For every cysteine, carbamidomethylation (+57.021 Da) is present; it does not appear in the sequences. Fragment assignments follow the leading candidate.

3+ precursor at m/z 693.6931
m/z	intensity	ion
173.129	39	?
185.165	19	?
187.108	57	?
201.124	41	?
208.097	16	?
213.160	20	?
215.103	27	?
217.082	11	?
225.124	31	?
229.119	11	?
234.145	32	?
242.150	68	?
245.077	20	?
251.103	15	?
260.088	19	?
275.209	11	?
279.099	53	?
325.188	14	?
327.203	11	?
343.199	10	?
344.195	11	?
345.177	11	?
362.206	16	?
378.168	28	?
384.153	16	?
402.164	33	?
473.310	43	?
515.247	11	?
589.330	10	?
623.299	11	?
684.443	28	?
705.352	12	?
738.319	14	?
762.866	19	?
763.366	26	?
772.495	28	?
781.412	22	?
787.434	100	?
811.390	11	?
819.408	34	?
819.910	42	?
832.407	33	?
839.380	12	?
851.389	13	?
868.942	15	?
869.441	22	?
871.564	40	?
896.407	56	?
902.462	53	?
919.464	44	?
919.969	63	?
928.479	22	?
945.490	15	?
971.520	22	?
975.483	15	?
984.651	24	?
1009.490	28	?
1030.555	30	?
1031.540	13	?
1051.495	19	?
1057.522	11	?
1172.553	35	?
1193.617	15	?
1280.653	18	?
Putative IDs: no reliable match
Neutral mass: 2078.057 Da

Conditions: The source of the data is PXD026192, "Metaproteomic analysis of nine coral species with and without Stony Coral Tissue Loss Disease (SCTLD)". The proteins underwent trypsin digestion. Instrument: Orbitrap Fusion Lumos.